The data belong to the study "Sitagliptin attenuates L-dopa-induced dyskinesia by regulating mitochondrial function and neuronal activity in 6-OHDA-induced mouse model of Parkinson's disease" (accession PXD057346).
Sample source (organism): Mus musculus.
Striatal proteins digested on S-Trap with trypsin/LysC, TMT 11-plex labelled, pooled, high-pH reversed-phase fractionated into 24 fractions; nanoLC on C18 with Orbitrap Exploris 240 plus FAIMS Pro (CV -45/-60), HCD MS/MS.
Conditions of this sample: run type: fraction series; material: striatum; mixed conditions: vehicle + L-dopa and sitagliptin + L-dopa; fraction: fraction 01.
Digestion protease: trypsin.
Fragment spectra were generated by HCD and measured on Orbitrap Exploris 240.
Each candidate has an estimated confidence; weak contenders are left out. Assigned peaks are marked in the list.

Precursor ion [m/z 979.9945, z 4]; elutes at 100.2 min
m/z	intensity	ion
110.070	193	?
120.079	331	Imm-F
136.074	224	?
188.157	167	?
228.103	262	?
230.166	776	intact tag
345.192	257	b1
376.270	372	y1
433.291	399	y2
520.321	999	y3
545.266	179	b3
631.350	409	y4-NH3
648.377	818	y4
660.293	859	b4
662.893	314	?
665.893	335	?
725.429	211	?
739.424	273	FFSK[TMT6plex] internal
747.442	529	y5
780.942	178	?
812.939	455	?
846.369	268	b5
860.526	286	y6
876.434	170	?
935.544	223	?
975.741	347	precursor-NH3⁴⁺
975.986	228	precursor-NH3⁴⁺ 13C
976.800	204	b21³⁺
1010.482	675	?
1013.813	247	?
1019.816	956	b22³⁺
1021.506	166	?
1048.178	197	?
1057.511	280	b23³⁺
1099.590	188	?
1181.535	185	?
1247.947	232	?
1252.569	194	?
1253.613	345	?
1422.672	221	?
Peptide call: [TMT6plex]-DAEDWFFSK[TMT6plex]TEELNREVATNSELVQSGK[TMT6plex] [0.90]
Mods: a TMT 6/10/11-plex tag on the N-terminus, a TMT 6/10/11-plex tag on K9 and a TMT 6/10/11-plex tag on K28
Elemental formula: C164[13C]12H273N40[15N]3O57
Neutral mass: 3915.949 Da
Order taken from the database: A2-E3, F6-S21